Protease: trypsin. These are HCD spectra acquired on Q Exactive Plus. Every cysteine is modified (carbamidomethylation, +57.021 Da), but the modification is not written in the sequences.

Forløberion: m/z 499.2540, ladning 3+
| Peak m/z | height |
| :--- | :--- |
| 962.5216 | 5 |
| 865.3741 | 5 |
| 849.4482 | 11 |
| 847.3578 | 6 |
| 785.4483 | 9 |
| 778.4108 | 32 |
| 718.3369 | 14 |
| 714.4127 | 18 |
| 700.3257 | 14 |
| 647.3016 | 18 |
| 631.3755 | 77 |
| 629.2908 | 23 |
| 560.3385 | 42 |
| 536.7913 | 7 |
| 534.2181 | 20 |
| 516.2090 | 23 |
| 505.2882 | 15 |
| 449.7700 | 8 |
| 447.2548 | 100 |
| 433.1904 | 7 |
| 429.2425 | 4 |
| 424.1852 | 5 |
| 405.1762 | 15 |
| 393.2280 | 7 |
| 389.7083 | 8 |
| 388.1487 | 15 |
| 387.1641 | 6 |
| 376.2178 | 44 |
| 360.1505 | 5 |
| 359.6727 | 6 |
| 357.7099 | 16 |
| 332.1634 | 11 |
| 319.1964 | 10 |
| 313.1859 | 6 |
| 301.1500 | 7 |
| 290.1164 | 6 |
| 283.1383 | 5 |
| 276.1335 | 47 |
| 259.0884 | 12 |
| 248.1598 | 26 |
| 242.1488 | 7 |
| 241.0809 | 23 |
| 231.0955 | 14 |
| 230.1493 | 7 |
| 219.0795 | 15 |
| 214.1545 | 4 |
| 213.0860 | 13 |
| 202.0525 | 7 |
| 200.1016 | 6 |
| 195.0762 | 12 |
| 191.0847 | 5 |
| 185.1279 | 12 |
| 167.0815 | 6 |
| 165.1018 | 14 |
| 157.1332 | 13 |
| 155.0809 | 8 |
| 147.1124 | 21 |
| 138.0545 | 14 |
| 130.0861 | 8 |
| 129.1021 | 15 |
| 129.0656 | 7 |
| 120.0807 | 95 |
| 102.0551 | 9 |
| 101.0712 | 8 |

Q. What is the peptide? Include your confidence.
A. EEFQLAM(+15.99)ALAGATK, 99%

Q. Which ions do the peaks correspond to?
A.
mz,ion
101.0712,Q immonium
102.0551,a1
120.0807,F immonium
129.0656,int(AG)
129.1021,y1-H2O
130.0861,y1-NH3
147.1124,y1
157.1332,int(LA-CO)
185.1279,int(LA)
191.0847,int(AM(+15.99)-CO)
200.1016,int(AGA)
214.1545,int(QL-CO)
219.0795,int(AM(+15.99))
230.1493,y2-H2O
231.0955,a2
241.0809,b2-H2O
242.1488,int(QL)
248.1598,y2
259.0884,b2
276.1335,int(FQ)
290.1164,int(AM(+15.99)A)
301.1500,int(AGAT)
313.1859,int(QLA)
319.1964,y3
332.1634,int(LAM(+15.99))
357.7099,y8-CH4SO(2+)
376.2178,y4
387.1641,int(EFQ-H2O)
388.1487,b3-H2O
389.7083,y8(2+)
405.1762,int(EFQ)
429.2425,y5-H2O
447.2548,y5
516.2090,b4-H2O
534.2181,b4
536.7913,y11-H2O(2+)
560.3385,y6
629.2908,b5-H2O
631.3755,y7
647.3016,b5
700.3257,b6-H2O
714.4127,y8-CH4SO
718.3369,b6
778.4108,y8
785.4483,y9-CH4SO
847.3578,b7-H2O
849.4482,y9
865.3741,b7

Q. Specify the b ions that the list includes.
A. b2, b4, b5, b6 and b7.